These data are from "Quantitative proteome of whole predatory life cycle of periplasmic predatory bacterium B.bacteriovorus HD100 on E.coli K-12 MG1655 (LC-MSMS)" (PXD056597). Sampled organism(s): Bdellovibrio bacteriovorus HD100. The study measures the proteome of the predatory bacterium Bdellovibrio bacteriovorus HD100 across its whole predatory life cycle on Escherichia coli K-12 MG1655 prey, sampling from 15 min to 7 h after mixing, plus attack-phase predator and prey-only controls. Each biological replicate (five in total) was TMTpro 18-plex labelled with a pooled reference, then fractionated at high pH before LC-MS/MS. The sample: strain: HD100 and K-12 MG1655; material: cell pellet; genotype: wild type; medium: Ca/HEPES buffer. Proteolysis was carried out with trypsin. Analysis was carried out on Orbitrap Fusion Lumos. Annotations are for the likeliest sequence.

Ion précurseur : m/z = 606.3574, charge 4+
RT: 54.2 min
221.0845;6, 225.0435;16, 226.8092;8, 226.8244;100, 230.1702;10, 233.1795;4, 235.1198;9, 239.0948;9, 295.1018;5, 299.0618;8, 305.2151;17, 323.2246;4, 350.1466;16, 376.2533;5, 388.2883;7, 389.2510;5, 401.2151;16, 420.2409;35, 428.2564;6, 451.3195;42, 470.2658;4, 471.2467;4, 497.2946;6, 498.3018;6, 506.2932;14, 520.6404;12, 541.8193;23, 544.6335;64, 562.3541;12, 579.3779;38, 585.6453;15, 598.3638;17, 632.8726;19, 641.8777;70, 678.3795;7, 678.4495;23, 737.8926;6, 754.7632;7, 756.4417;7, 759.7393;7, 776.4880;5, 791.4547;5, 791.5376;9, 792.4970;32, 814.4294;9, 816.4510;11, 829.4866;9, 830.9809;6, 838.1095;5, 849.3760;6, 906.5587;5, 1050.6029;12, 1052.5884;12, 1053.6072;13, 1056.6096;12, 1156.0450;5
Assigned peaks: 235.1198 int(PH) | 305.2151 intact tag | 350.1466 int(PHD) | 451.3195 y1+ | 498.3018 b3++ | 506.2932 b8+++ | 541.8193 b4++ | 544.6335 b9+++ | 562.3541 y2-NH3+ | 579.3779 y2+ | 598.3638 b5++ | 632.8726 b6-H2O++ | 641.8777 b6++ | 678.4495 y3+ | 791.5376 y4+ | 816.4510 b9++ | 906.5587 y5+
Candidate sequences:
* (+304.21)-K(+304.21)EESLSPHDIVQK(+304.21) (confidence 99%)
Modified residues: a TMTpro tag on the N-terminus, a TMTpro tag on K1 and a TMTpro tag on K13
Formula: C89[13C]21H183N21[15N]6O32
Calculated monoisotopic mass: 2421.4049 Da
Mass error: -1.8 ppm
Bonds covered: 9 of 12
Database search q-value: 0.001
Source protein: Uncharacterized protein (Bd0217, Q6MR80)
Measured neutral mass: 2421.400 Da
Stretches of unproven order: K1-E3, P7-H8